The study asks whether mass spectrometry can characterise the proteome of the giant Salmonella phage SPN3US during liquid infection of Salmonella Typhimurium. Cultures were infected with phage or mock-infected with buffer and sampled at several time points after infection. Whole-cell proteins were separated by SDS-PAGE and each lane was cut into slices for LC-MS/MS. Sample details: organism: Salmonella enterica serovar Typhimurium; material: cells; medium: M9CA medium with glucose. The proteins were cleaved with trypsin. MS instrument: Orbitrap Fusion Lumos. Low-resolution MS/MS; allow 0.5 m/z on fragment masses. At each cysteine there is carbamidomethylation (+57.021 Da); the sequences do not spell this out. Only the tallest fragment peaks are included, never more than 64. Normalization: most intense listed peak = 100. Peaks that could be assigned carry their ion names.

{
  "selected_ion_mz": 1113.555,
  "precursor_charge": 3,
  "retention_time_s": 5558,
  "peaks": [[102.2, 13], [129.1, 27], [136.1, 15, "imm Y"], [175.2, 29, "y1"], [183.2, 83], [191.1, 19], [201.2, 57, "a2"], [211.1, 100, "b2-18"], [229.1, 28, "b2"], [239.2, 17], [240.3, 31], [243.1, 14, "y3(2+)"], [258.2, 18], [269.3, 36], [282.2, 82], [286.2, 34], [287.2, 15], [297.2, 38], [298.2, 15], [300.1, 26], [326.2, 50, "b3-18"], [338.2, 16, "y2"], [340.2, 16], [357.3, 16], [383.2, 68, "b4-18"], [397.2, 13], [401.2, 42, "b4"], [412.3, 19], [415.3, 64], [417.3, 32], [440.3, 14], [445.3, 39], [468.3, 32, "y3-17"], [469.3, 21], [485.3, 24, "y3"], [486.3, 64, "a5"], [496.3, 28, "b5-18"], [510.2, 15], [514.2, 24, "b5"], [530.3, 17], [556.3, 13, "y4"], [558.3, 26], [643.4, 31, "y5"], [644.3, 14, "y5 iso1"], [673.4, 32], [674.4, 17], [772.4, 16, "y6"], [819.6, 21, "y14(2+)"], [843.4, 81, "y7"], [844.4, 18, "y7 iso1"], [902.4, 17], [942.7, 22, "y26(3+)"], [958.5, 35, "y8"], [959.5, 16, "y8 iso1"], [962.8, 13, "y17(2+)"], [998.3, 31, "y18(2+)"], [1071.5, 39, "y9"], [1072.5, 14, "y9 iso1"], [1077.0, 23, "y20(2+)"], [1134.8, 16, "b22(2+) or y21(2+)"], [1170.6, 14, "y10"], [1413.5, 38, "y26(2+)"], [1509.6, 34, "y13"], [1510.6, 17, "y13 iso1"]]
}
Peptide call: EVN[+0.9840]GLPLAYLDSAASAQKPNQVIDAESAFYR
Assignment confidence: near certain
Mods: deamidation on N3
Elemental formula: C148H228N38O50
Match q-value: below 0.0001
Precursor neutral mass: 3337.643 Da
Order not shown by the fragments: E1-V2, N3-G4, P6-D11, S12-A13, S15-Q17, P19-Q21